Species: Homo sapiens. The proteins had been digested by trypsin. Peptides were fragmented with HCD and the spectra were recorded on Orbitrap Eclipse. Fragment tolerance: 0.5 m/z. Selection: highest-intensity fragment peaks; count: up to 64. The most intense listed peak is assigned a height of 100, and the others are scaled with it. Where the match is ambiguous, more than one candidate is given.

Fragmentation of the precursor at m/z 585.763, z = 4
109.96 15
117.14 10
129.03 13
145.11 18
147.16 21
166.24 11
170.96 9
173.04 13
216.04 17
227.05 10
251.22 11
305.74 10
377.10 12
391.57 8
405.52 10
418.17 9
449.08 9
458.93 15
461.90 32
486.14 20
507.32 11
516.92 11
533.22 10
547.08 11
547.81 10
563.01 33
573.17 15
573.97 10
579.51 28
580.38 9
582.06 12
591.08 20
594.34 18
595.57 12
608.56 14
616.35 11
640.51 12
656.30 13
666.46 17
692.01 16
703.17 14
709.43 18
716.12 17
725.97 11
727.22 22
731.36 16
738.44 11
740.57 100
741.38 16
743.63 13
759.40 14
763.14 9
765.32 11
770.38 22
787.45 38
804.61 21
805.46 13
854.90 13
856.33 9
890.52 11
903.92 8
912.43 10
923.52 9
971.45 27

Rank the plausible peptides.
SGAEGDDTGAPHSPQERDQMVR [secure]

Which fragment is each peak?
109.96	imm. H
117.14	a2
145.11	b2
216.04	b3
461.90	y11+++
533.22	y4
640.51	b14++
692.01	y11++
740.57	y12++
787.45	y6-NH3
804.61	y14++ or y6
854.90	y15++
912.43	y16++

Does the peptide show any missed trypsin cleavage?
1 skipped, after R17.

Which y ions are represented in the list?
y4, y11, y12, y15 and y16.